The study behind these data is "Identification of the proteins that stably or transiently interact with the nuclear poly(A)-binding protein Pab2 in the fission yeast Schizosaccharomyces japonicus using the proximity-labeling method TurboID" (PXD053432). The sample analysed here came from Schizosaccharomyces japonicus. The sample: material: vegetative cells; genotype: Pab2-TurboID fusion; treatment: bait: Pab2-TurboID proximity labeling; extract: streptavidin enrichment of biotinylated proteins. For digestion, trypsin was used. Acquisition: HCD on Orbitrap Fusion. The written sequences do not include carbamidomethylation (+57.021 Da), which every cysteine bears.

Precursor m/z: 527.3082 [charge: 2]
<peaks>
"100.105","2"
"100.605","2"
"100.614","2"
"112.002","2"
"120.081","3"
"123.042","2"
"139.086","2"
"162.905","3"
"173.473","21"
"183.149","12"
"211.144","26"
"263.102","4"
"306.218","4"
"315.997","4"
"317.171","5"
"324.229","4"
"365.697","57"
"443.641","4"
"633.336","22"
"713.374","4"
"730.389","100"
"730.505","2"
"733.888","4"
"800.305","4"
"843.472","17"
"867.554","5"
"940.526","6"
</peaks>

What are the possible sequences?
1. LPIPPFVDR [very strong]

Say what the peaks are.
m/z 633.336: y5
m/z 317.171: y5^2+
m/z 730.389: y6 +P
m/z 365.697: y6^2+
m/z 843.472: y7 +I
m/z 940.526: y8 +P
m/z 211.144: b2 +LP
m/z 324.229: b3 +I
m/z 306.218: b3-H2O
m/z 183.149: a2
m/z 120.081: Imm-F